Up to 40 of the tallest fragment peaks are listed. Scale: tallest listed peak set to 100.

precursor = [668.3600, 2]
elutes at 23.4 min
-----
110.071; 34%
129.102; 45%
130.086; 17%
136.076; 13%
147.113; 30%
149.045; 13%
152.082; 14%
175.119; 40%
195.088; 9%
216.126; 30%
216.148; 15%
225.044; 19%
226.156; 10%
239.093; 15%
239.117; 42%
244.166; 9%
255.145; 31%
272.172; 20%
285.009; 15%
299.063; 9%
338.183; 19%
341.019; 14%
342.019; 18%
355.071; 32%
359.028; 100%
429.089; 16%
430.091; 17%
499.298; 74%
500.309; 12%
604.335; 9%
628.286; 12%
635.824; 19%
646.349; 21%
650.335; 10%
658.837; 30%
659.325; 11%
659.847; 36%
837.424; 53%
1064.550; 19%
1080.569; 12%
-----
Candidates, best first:
  THVVREDLNPR [99%]
Modified residues: none | Elemental formula: C56H94N20O18 | Calculated monoisotopic mass: 1334.7055 Da | Explained intensity: 39% | Backbone bonds with an ion: 5 of 10 | From protein: Extended synaptotagmin-1 (Esyt1, Q3U7R1) | Location: 676-686 | Organism: Mus musculus
Matched peaks: imm. H 110.071; y1 175.119; b2 239.117; y2-NH3 255.145; y2 272.172; b3 338.183; y4 499.298; precursor-NH3(2+) 659.847; b7 837.424; b9 1064.550; y9-NH3 1080.569

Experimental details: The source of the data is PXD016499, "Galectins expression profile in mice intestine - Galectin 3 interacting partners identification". The biological material was derived from Mus musculus. Experimental condition: strain: C57BL/6; material: jejunum enterocytes. Digestion protease: trypsin. Fragmentation method: HCD.